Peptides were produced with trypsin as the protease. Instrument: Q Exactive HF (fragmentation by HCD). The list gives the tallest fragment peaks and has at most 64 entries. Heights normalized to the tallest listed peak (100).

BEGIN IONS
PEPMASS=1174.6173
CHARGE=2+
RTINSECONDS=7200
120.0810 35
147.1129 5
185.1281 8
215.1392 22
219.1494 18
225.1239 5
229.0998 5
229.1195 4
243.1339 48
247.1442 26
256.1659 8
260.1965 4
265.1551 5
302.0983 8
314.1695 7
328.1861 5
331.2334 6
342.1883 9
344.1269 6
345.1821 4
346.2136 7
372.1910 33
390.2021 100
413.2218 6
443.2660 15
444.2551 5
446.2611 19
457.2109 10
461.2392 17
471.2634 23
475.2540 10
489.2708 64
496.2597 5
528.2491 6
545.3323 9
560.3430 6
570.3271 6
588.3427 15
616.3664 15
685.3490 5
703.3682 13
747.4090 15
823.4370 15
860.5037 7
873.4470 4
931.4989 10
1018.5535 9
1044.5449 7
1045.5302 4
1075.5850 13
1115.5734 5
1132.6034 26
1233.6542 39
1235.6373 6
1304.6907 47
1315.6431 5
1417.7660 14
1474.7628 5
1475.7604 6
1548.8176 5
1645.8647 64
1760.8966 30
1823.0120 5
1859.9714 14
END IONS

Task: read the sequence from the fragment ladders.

From precursor m/z 1174.6173 and charge 2+, the neutral mass comes to 2347.220 Da.

We read the y series from the C-terminus, starting from water plus a proton (19.018):
y1 147.1129: +128.0951 = K
y2 260.1965: +113.0836 = L/I
y3 331.2334: +71.0369 = A
y4 446.2611: +115.0277 = D
y5 545.3323: +99.0712 = V
y6 616.3664: +71.0341 = A
y7 747.4090: +131.0426 = M
y(n) 1018.5535: +271.1445 = possibly D + R
y(n) 1075.5850: +57.0315 = G
y(n) 1132.6034: +57.0184 = G
y(n) 1233.6542: +101.0508 = T
y(n) 1304.6907: +71.0365 = A
y(n) 1417.7660: +113.0753 = L/I
y(n) 1548.8176: +131.0516 = M
y(n) 1645.8647: +97.0471 = P
y(n) 1760.8966: +115.0319 = D
y(n) 1859.9714: +99.0748 = V
Gap from the last y ion to MH+: 488.26 = a gap, not read here

b series, read from the N-terminus, starting from a proton (1.007):
b2 243.1339: +242.1266 = possibly E + L/I, or K + N
b3 390.2021: +147.0682 = F
b4 489.2708: +99.0687 = V
b5 588.3427: +99.0719 = V
b6 703.3682: +115.0255 = D
b(n) 1044.5449: +341.1767 = a gap, not read here
b(n) 1115.5734: +71.0285 = A

Result: [gap 242.1266]FVVDPMLATGG[gap 271.1445]MAVDALK, incomplete where a mass is shown. Read L as L or I.

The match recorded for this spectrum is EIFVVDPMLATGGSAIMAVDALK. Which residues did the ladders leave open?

EI weighs 242.127, for the gap of 242.1266.
SAI weighs 271.153, for the gap of 271.1445.
Calculated mass 2347.217 Da; observed 2347.220 Da.

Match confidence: confident, 99%
Fragment matches: 147.11 is y(1) +K, 260.20 is y(2) +L, 331.23 is y(3) +A, 446.26 is y(4) +D, 545.33 is y(5) +V, 616.37 is y(6) +A, 747.41 is y(7) +M, 1018.55 is y(10) +SAI, 1075.59 is y(11) +G, 1132.60 is y(12) +G, 1233.65 is y(13) +T, 1304.69 is y(14) +A, 1417.77 is y(15) +L, 1548.82 is y(16) +M, 1645.86 is y(17) +P, 823.44 is y(17)²⁺, 1760.90 is y(18) +D, 1859.97 is y(19) +V, 243.13 is b(2) +EI, 390.20 is b(3) +F, 489.27 is b(4) +V, 588.34 is b(5) +V, 703.37 is b(6) +D, 1044.54 is b(9) +PML, 1115.57 is b(10) +A, 225.12 is b(2)-H2O, 372.19 is b(3)-H2O, 471.26 is b(4)-H2O, 570.33 is b(5)-H2O, 685.35 is b(6)-H2O, 215.14 is a(2), 560.34 is a(5), 185.13 is int LA, 219.15 is int FV-CO, 229.10 is int PM, 247.14 is int FV, 314.17 is int VVD, 344.13 is int DPM, 346.21 is int FVV, 413.22 is int PMLA, 457.21 is int DPML, 461.24 is int FVVD, 120.08 is Imm-F